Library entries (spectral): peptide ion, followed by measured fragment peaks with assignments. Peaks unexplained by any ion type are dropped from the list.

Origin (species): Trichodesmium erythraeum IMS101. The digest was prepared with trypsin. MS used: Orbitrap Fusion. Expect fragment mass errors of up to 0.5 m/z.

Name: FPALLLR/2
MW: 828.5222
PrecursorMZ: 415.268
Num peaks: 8
175.1 21 y1
217.1 15 a2
271.1 25 y2-NH3
341.7 15 y6²⁺
401.2 23 y3
514.3 51 y4
585.4 100 y5
682.4 22 y6
P(correct): 99%

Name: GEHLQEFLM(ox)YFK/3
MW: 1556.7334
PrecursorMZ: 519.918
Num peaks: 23
129.1 22 y1-H2O
136.1 28 Imm-Y
147.1 27 y1
159.1 15 a2
276.1 10 y2-H2O
283.2 35 b5²⁺
294.2 51 y2
306.1 28 b3-H2O
324.1 75 b3
437.2 58 b4
438.1 15 b4 M+1
457.2 52 y3
547.2 11 b5-H2O
565.3 68 b5
566.3 26 b5 M+1
604.2 100 y4
694.3 66 b6
695.3 31 b6 M+1
717.3 78 y5
718.3 41 y5 M+1
841.4 28 b7
842.4 12 b7 M+1
864.4 15 y6
P(correct): 99%